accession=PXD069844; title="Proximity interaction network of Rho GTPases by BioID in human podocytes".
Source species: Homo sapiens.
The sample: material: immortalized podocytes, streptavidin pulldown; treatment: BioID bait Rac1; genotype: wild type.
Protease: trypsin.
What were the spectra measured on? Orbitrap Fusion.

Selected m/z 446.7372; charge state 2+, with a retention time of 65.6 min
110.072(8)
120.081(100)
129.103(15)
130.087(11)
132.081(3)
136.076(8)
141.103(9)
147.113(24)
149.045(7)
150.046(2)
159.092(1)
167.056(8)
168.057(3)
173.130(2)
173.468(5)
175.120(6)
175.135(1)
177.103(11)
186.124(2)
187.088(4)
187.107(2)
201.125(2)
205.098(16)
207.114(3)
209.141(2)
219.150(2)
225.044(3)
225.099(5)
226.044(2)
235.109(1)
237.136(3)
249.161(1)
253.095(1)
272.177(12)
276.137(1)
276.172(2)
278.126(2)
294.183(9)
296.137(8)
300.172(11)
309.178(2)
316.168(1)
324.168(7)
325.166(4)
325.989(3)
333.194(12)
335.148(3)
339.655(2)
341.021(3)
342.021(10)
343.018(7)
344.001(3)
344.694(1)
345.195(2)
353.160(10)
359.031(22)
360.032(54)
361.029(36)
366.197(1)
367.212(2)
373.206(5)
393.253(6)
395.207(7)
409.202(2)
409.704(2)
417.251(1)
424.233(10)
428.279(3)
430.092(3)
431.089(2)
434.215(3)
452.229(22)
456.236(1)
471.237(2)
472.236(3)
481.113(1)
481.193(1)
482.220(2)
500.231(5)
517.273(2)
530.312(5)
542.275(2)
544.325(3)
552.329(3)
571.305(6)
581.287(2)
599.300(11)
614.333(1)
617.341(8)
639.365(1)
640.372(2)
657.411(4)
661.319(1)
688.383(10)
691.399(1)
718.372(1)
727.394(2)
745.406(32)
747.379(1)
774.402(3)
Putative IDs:
* FGASHVFK	almost certain
Mods: none
Precursor mass error: -0.5 ppm
Measured neutral mass: 891.460 Da
Cleavage: one end was not made by the enzyme
Residues the ladder does not order: none
Peak identities:
| m/z | ion |
|---|---|
| 147.113 | y1 +K |
| 294.183 | y2 +F |
| 393.253 | y3 +V |
| 530.312 | y4 +H |
| 617.341 | y5 +S |
| 309.178 | y5++ |
| 688.383 | y6 +A |
| 344.694 | y6++ |
| 745.406 | y7 +G |
| 373.206 | y7++ |
| 205.098 | b2 +FG |
| 276.137 | b3 +A |
| 500.231 | b5 +SH |
| 599.300 | b6 +V |
| 129.103 | y1-H2O |
| 130.087 | y1-NH3 |
| 276.172 | y2-H2O |
| 300.172 | y5-H2O++ |
| 727.394 | y7-H2O |
| 187.088 | b2-H2O |
| 482.220 | b5-H2O |
| 581.287 | b6-H2O |
| 177.103 | a2 |
| 472.236 | a5 |
| 571.305 | a6 |
| 209.141 | int HV-CO |
| 225.099 | int SH |
| 237.136 | int HV |
| 278.126 | int ASH-H2O |
| 296.137 | int ASH |
| 324.168 | int SHV |
| 353.160 | int GASH |
| 395.207 | int ASHV |
| 471.237 | int SHVF |
| 110.072 | imm H |
| 120.081 | imm F |